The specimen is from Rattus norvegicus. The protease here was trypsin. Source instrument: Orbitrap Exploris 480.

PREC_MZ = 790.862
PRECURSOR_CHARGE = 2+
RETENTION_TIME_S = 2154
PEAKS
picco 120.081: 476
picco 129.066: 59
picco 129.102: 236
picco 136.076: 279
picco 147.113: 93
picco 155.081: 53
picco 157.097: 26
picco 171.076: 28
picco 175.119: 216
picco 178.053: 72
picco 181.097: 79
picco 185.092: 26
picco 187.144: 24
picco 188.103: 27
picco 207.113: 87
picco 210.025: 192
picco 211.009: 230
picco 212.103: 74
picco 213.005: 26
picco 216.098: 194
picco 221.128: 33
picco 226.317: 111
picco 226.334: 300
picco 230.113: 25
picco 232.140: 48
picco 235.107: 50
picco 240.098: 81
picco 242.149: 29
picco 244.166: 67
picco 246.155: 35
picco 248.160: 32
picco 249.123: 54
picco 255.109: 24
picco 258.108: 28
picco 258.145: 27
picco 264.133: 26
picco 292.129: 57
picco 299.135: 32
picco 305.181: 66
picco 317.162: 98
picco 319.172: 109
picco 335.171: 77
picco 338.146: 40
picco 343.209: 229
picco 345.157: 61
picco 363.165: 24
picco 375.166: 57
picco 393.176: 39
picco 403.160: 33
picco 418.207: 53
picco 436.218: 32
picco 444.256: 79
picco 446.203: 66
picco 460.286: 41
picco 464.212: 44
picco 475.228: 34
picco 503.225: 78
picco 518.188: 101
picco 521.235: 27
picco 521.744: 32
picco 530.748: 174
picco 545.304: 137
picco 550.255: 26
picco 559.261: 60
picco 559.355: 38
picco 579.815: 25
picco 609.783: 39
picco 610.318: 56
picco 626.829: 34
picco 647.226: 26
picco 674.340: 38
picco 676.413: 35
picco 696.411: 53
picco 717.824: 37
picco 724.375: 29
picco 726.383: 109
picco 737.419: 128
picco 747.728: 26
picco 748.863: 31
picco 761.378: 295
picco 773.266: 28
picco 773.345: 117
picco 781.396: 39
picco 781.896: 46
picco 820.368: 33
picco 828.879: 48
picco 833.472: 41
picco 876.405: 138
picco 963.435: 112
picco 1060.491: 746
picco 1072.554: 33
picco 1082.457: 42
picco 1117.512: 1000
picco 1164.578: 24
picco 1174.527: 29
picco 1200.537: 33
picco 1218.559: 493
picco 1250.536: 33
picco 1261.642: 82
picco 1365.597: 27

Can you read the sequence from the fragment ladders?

In neutral form, the 2+ precursor at m/z 790.862 has a mass of 1579.709 Da.

y series, C-terminal residue first, counted from water plus a proton (19.018):
y1 175.119: +156.101 = R
y2 246.155: +71.036 = A
y3 343.209: +97.054 = P
y4 444.256: +101.047 = T
y5 545.304: +101.048 = T
y6 674.340: +129.036 = E
y7 761.378: +87.038 = S
y8 876.405: +115.027 = D
y9 963.435: +87.030 = S
y10 1060.491: +97.056 = P
y11 1117.512: +57.021 = G
y12 1218.559: +101.047 = T
Beyond the last y ion, up to the whole peptide (MH+): 362.16 = an unread stretch

b series | from N-terminus | start H+ (1.007):
b 129.066: +128.059 = a gap that may be Q, or A + G (this step gives no order)
b 216.098: +87.032 = S
b 363.165: +147.067 = F
b 464.212: +101.047 = T
b 521.235: +57.023 = G

Partial sequence: <128.059>SFTGPSDSETTPAR.

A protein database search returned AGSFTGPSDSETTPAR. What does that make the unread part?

128.059: AG, 128.059 by calculation
The peptide's calculated mass is 1579.711 Da.

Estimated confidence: 99%
Fragment ions: 175.119 y1 | 246.155 y2 | 343.209 y3 | 444.256 y4 | 545.304 y5 | 674.340 y6 | 761.378 y7 | 876.405 y8 | 963.435 y9 | 1060.491 y10 | 530.748 y10^2+ | 1117.512 y11 | 559.261 y11^2+ | 1218.559 y12 | 609.783 y12^2+ | 129.066 b2 | 216.098 b3 | 363.165 b4 | 464.212 b5 | 521.235 b6 | 521.744 y10-18^2+ | 550.255 y11-18^2+ | 1200.537 y12-18 | 717.824 y14-18^2+ | 345.157 b4-18 | 446.203 b5-18 | 503.225 b6-18 | 188.103 a3 | 335.171 a4 | 436.218 a5 | 155.081 int(GP) | 157.097 int(PS-28) | 185.092 int(PS) | 207.113 int(SF-28) | 221.128 int(FT-28) | 235.107 int(SF) | 249.123 int(FT) | 292.129 int(GSF) | 393.176 int(GSFT) | 120.081 imm(F)